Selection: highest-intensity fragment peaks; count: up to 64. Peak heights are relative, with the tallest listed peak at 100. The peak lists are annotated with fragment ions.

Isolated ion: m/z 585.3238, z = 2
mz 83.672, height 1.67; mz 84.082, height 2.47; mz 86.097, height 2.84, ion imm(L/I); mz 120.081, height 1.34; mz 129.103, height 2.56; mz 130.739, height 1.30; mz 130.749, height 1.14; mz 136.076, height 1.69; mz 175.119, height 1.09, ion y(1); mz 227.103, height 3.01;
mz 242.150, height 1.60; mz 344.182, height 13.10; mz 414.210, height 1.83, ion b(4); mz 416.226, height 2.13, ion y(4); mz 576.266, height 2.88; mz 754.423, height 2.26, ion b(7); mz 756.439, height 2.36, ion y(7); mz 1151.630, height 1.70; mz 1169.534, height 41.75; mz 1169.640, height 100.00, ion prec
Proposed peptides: {"ARADNLIPGSR": "probable, 90%"}
Molecular formula: C48H84N18O16; Error: +1.5 ppm; Matched intensity: 60%; Backbone bonds with an ion: 3 of 10; Source protein: Inositol-3-phosphate synthase 1 (ISYNA1, Q9NPH2); Position in protein: 190-200; Observed mass: 1168.633 Da

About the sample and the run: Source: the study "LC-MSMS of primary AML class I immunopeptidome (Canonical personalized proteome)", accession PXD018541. Source species: Homo sapiens. Recorded for this sample: material: xenograft tumor from NSG mouse; clinical group: acute myeloid leukemia; extract: MHC class I peptides. Measurement was carried out with no protease digestion. The spectra were recorded on Q Exactive HF.